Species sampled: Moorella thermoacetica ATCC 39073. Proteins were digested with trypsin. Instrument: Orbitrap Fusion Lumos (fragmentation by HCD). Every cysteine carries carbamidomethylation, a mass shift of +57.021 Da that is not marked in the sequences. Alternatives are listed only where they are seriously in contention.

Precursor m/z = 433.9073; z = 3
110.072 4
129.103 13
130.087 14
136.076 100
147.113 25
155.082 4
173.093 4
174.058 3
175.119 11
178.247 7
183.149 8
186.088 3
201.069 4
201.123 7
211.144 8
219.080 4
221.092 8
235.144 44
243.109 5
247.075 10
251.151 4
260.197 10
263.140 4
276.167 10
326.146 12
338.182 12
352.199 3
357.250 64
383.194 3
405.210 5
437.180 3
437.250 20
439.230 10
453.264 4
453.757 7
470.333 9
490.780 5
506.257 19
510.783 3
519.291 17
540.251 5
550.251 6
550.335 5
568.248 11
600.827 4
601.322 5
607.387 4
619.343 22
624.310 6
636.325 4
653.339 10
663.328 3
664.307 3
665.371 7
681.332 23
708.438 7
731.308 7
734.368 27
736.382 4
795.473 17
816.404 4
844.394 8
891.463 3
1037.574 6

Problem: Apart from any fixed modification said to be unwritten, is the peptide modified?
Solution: Negative.

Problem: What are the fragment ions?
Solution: 147.113 -> y1, 260.197 -> y2, 357.250 -> y3, 470.333 -> y4, 607.387 -> y5, 708.438 -> y6, 795.473 -> y7, 490.780 -> y9(2+), 1037.574 -> y10, 519.291 -> y10(2+), 600.827 -> y11(2+), 263.140 -> b2, 129.103 -> y1-H2O, 130.087 -> y1-NH3, 453.264 -> y8-H2O(2+), 453.757 -> y8-NH3(2+), 235.144 -> a2, 183.149 -> internal-IP-CO, 186.088 -> internal-GQ, 211.144 -> internal-IP, 221.092 -> internal-YG, 243.109 -> internal-GGQ, 251.151 -> internal-HI, 326.146 -> internal-STH, 352.199 -> internal-THI, 439.230 -> internal-STHI, 110.072 -> immonium H, 136.076 -> immonium Y

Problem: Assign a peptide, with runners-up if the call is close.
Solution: VYGGQSTHIPLK
Match confidence: very high
Another precursor seems to contribute: MDLTETR, charge 2, m/z 433.21; its peaks: 175.119 -> y1, 247.075 -> b2, 276.167 -> y2, 405.210 -> y3, 506.257 -> y4, 619.343 -> y5, 734.368 -> y6